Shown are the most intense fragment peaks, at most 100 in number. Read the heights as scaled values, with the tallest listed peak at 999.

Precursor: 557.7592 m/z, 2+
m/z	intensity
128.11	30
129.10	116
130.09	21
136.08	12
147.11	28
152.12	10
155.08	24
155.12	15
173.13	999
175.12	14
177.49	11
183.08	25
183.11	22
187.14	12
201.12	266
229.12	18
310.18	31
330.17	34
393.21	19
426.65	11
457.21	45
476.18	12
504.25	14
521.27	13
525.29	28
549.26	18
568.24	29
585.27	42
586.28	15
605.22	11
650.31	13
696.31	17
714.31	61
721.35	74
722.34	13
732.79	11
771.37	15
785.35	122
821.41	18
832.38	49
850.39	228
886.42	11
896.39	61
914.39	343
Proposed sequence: TVEAEQM(ox)YK
Confidence: 0.99
Chemical formula: C47H75N11O18S
Calculated monoisotopic mass: 1113.5012 Da
Bonds covered: 7 of 8
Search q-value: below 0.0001
Precursor neutral mass: 1113.504 Da
Peak identities:
* 147.11 = y1
* 310.18 = y2
* 457.21 = y3
* 585.27 = y4
* 714.31 = y5
* 785.35 = y6
* 914.39 = y7
* 201.12 = b2
* 330.17 = b3
* 129.10 = y1-H2O
* 130.09 = y1-NH3
* 393.21 = y3-CH4SO
* 568.24 = y4-NH3
* 721.35 = y6-CH4SO
* 850.39 = y7-CH4SO
* 896.39 = y7-H2O
* 183.11 = b2-H2O
* 173.13 = a2
* 229.12 = VE internal
* 136.08 = imm Y

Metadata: Species of origin: Caenorhabditis elegans. The sample: material: embryos; treatment: heat stress (26 °C); extract: GFP-Trap immunoprecipitation. Peptides were produced with trypsin as the protease. How were the spectra acquired? On Orbitrap Exploris 480, using HCD.